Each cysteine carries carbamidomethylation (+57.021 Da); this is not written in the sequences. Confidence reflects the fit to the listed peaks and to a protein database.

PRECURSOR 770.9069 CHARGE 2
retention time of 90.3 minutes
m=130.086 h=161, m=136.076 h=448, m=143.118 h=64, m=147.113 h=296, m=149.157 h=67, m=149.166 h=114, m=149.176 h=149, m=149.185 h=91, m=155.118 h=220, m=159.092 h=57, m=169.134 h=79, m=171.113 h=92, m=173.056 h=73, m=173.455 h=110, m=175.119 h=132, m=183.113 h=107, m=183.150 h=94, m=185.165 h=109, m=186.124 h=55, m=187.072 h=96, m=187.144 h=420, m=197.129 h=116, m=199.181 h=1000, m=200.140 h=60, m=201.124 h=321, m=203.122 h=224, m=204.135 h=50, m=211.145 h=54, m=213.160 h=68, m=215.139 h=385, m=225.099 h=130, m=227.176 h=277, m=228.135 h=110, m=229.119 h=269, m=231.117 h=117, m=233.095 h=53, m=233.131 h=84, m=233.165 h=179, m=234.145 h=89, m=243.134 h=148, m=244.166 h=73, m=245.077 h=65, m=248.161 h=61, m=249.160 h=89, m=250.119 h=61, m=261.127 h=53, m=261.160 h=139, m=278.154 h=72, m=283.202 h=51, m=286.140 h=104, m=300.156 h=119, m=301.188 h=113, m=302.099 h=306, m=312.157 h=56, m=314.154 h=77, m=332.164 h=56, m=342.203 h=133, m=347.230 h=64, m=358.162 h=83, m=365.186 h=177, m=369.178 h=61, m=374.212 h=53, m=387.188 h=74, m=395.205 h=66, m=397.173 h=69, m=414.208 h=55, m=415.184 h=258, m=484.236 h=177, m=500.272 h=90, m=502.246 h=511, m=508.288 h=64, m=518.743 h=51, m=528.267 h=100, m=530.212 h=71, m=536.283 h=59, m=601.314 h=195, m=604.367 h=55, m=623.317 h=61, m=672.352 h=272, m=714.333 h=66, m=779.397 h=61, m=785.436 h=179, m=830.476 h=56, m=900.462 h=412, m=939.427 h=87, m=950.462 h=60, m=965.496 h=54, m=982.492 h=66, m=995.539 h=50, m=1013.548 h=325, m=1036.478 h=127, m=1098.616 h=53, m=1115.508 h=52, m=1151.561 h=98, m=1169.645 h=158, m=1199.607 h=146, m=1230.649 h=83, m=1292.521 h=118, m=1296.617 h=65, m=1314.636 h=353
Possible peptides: {"LLDGEIDIAVHSMK": 0.99}
PTMs: none; Molecular formula: C67H113N17O22S; Precursor error: +1.7 ppm; Bond coverage: 11 of 13; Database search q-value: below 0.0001; Measured neutral mass: 1539.799 Da; Order not shown by the fragments: G4-E5
Annotation:
130.09  y1-NH3
147.11  y1
199.18  a2
227.18  b2
261.13  y2-NH3
278.15  y2
286.14  internal LDG
300.16  internal GEI
302.10  internal DGE
342.20  b3
358.16  internal EID
365.19  y3
395.21  internal AVHS
415.18  internal LDGE
484.24  y4-H2O
500.27  a5
502.25  y4
528.27  b5
601.31  y5
672.35  y6
785.44  y7
900.46  y8
995.54  y9-H2O
1013.55  y9
1199.61  y11
1296.62  y12-H2O
1314.64  y12

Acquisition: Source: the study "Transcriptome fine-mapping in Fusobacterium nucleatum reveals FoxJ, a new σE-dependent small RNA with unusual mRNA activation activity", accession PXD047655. Organism(s): Fusobacterium nucleatum subsp. nucleatum ATCC 23726. The protease used was trypsin. Acquisition details: instrument Orbitrap Fusion, fragmentation HCD.